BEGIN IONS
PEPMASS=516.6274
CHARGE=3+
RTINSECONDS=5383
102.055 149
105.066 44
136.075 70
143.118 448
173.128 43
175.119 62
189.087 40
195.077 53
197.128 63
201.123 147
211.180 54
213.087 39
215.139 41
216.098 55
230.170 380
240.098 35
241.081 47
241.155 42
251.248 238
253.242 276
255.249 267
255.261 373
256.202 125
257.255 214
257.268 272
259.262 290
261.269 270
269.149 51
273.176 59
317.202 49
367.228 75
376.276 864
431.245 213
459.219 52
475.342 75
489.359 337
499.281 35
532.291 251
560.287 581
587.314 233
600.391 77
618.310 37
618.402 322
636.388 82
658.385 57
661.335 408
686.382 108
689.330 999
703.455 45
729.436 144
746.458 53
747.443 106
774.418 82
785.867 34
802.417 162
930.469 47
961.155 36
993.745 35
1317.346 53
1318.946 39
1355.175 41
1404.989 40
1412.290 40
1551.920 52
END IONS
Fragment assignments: 376.276 y1+, 489.359 y2+, 618.402 y3+, 746.458 y4+, 317.202 b1+, 431.245 b2+, 560.287 b3+, 689.330 b4+, 802.417 b5+, 930.469 b6+, 600.391 y3-H2O+, 729.436 y4-NH3+, 532.291 a3+, 661.335 a4+, 774.418 a5+, 102.055 imm. E, 230.170 whole tag
Rank 1: (+229.16)-SNEEIQEIK(+229.16), probability 0.99
Elemental formula: C61[13C]8H116N14[15N]2O23; Matched intensity: 51%; Bond coverage: 8 of 8; From protein: Annexin (MGAL_10B044679, A0A8B6DAC4); Location: 104-112; Observed mass: 1546.860 Da

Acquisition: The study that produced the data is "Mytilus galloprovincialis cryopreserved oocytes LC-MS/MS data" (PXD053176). The sample is from Mytilus galloprovincialis. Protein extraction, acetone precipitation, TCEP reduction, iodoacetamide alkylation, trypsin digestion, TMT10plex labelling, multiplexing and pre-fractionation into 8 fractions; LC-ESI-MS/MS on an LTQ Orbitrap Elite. Sample conditions: material: oocytes; multiplexed conditions: seawater control, DMSO 1.5 M, ethylene glycol 1.5 M, each cryoprotectant with flash freezing or monitored slow freezing; fraction: 2. Digestion was done with trypsin. The spectra were recorded on LTQ Orbitrap Elite.